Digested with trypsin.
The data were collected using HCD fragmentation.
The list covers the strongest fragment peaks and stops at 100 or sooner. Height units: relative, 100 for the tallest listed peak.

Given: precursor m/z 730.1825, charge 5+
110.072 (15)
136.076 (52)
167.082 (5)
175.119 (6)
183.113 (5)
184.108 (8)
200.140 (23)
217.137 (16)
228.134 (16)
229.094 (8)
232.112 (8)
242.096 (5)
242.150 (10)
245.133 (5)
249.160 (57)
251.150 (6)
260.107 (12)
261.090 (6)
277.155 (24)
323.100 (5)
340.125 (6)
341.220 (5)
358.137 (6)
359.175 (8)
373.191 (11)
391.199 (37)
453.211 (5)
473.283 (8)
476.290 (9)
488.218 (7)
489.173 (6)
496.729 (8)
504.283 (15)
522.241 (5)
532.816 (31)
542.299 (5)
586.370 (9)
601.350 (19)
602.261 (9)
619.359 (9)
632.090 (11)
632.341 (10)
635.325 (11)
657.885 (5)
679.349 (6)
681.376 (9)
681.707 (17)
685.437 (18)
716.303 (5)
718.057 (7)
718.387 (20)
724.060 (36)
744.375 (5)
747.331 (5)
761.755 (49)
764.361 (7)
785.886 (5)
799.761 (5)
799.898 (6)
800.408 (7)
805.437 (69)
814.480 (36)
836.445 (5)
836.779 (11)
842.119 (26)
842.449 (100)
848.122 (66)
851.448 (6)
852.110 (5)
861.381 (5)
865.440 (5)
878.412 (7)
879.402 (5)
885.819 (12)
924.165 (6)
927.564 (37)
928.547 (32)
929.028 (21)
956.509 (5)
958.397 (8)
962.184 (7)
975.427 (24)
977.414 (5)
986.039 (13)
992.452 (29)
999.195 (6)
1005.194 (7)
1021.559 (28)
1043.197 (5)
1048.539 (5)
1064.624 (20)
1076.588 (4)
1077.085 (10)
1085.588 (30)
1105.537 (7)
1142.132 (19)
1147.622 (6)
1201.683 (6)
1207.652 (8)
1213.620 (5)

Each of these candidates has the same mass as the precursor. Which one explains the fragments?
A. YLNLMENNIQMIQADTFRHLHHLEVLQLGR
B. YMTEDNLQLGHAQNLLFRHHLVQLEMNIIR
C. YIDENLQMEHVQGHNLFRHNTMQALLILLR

A, which is YLNLMENNIQMIQADTFRHLHHLEVLQLGR.

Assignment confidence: very strong, 99%
Labelled peaks: 175.119 [y1], 473.283 [y4], 586.370 [y5], 685.437 [y6], 814.480 [y7], 927.564 [y8], 1064.624 [y9], 532.816 [y9++], 1201.683 [y10], 601.350 [y10++], 657.885 [y11++], 619.359 [y15+++], 986.039 [y16++], 1021.559 [y17++], 681.376 [y17+++], 1085.588 [y18++], 724.060 [y18+++], 1142.132 [y19++], 761.755 [y19+++], 1207.652 [y20++], 805.437 [y20+++], 848.122 [y21+++], 885.819 [y22+++], 1048.539 [y26+++], 277.155 [b2], 391.199 [b3], 504.283 [b4], 635.325 [b5], 764.361 [b6], 878.412 [b7], 992.452 [b8], 1105.537 [b9], 1076.588 [y18-H2O++], 1077.085 [y18-NH3++], 373.191 [b3-H2O], 861.381 [b7-NH3], 975.427 [b8-NH3], 249.160 [a2], 476.290 [a4], 200.140 [int LN-CO], 217.137 [int LM-CO], 228.134 [int LN], 229.094 [int NN], 232.112 [int QM-CO], 242.150 [int IQ], 245.133 [int LM], 251.150 [int HL], 260.107 [int QM], 261.090 [int ME], 340.125 [int ENN-H2O], 341.220 [int LNL], 358.137 [int ENN], 359.175 [int NLM], 488.218 [int NLME], 110.072 [H immonium], 136.076 [Y immonium], 681.707 [y17+++ M+1]